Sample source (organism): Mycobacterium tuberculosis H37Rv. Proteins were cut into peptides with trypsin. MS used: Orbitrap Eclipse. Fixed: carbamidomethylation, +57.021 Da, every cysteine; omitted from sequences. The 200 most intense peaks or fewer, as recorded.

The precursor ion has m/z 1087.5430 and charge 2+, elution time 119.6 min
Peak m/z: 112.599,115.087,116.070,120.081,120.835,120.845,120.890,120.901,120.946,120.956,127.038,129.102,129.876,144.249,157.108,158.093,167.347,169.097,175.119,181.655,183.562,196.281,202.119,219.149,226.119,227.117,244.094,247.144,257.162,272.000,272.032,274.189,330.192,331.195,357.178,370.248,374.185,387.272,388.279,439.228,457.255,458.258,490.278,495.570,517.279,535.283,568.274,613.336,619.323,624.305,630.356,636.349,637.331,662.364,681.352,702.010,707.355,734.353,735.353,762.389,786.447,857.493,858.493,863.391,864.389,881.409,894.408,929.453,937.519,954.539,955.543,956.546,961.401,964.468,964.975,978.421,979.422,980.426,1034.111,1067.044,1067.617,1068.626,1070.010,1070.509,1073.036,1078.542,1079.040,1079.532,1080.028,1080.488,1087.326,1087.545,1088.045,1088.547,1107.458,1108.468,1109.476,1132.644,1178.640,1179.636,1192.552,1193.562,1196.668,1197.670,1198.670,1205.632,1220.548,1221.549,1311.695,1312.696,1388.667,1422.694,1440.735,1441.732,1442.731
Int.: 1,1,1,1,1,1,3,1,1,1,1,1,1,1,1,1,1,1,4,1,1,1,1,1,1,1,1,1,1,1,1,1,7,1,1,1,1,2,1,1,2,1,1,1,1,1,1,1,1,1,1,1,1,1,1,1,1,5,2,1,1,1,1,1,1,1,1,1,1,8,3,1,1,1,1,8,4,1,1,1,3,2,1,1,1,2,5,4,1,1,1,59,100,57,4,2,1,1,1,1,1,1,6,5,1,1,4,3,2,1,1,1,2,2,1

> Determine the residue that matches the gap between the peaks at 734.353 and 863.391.
The difference is 129.038, which corresponds to glutamate (E), residue mass 129.043.

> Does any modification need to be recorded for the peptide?
Modifications to report: none.

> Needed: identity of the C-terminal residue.
Arginine (R)

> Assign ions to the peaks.
175.119 y1, 274.189 y2, 387.272 y3, 630.356 y5, 786.447 y7, 857.493 y8, 954.539 y9, 1067.617 y10, 1196.668 y11, 1311.695 y12, 1440.735 y13, 964.468 y17^2+, 247.144 b2, 490.278 b4, 619.323 b5, 734.353 b6, 863.391 b7, 978.421 b8, 1107.458 b9, 1220.548 b10, 894.408 b16^2+, 157.108 y1-H2O, 158.093 y1-NH3, 257.162 y2-NH3, 370.248 y3-NH3, 613.336 y5-NH3, 937.519 y9-NH3, 1178.640 y11-H2O, 1179.636 y11-NH3, 961.401 b8-NH3, 219.149 a2, 1192.552 a10, 1078.542 precursor-H2O^2+, 1079.040 precursor-NH3^2+, 1087.545 precursor^2+, 169.097 PA internal, 226.119 PAG internal, 244.094 NE internal, 357.178 NEL internal, 439.228 PAGVN internal, 568.274 PAGVNE internal, 120.081 Imm-F, 388.279 y3 13C, 735.353 b6 13C, 858.493 y8 13C, 864.389 b7 13C, 955.543 y9 13C, 956.546 y9 13C2, 964.975 y17^2+ 13C, 979.422 b8 13C, 980.426 b8 13C2, 1068.626 y10 13C, 1079.532 precursor-NH3^2+ 13C, 1080.028 precursor-NH3^2+ 13C2, 1088.045 precursor^2+ 13C, 1088.547 precursor^2+ 13C2, 1108.468 b9 13C, 1109.476 b9 13C2, 1193.562 a10 13C, 1197.670 y11 13C, 1198.670 y11 13C2, 1221.549 b10 13C, 1312.696 y12 13C, 1441.732 y13 13C, 1442.731 y13 13C2

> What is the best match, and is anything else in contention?
VFSREDEDELPAGVNELVR (0.99)

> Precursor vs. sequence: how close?
+2.9 ppm, based on a calculated m/z of 1087.5398.

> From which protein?
DNA-directed RNA polymerase subunit beta (rpoB, P9WGY9), residues 852 to 870.

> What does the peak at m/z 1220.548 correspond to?
At m/z 1220.548 the ion is b10, which denotes the first 10 residues (VFSREDEDEL), charge 1+.

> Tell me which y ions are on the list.
y1, y2, y3, y5, y7, y8, y9, y10, y11, y12, y13 and y17.